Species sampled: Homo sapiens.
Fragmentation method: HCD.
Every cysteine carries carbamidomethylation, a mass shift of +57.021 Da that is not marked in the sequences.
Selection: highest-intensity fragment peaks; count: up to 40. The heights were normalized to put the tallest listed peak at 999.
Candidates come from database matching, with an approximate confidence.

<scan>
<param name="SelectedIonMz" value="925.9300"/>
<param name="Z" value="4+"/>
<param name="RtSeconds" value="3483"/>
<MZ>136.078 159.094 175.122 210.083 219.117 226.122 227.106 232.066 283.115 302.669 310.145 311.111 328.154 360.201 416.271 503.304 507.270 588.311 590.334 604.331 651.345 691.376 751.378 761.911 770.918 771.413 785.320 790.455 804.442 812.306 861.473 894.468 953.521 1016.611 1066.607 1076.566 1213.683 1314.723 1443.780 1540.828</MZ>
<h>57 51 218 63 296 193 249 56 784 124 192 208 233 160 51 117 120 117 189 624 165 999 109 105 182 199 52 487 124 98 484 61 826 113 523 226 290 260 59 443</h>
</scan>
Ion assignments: 175.122: y1 | 360.201: y3 | 604.331: y5 | 302.669: y5(2+) | 804.442: y7 | 861.473: y8 | 1076.566: y10 | 651.345: y12(2+) | 159.094: W immonium
Top candidate: LTHSCNTPWADNWLVDTGDSEPQSQGLSPFGQR
Est. probability: 90%
Not ruled out: -
Mods: only the fixed ones
Chemical formula: C159H234N46O55S
Mass error: +7.0 ppm
Intensity explained: 22%
Protein match: Dipeptidase 1 (DPEP1, P16444)
Measured neutral mass: 3699.691 Da